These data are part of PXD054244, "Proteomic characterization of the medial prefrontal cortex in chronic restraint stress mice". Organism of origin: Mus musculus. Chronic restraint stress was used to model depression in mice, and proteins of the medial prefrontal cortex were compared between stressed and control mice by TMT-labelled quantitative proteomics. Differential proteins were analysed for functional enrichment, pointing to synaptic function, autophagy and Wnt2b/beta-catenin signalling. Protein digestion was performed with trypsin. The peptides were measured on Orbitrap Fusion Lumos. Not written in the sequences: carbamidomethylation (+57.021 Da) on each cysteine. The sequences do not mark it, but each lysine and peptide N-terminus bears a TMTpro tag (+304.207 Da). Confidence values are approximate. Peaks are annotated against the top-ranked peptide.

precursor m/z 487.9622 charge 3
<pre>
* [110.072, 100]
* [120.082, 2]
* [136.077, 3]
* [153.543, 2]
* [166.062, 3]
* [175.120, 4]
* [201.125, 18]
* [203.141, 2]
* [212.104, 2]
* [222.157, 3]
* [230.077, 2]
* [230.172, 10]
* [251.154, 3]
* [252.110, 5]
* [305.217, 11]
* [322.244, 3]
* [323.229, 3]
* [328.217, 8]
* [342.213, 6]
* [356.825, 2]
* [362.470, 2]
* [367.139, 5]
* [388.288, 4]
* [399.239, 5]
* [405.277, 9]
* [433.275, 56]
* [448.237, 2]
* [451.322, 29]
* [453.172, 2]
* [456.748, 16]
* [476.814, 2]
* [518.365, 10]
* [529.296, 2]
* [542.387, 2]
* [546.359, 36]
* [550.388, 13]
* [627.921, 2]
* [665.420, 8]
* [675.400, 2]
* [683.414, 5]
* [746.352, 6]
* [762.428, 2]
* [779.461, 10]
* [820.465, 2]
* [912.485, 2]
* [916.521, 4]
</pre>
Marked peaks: {"451.322": "y1+", "550.388": "y2+", "665.420": "y3+", "779.461": "y4+", "916.521": "y5+", "433.275": "b1+", "546.359": "b2+", "683.414": "b3+", "342.213": "b3++", "912.485": "b5+", "456.748": "b5++", "762.428": "y4-NH3+", "448.237": "b5-NH3++", "405.277": "a1+", "518.365": "a2+", "230.077": "internal ND", "252.110": "internal HN", "367.139": "internal HND", "110.072": "Imm-H", "305.217": "intact tag"}
Possible sequences:
1. QIHNDVK | 0.99
Elemental formula: C52[13C]14H110N14[15N]4O18 | Calculated monoisotopic mass: 1460.8597 Da | Explained intensity: 77% | Cleavages seen: 6 of 6 | From protein: Conserved oligomeric Golgi complex subunit 6 (Cog6, Q8R3I3) | Location: 191-197 | Organism: Mus musculus | Order not shown by the fragments: none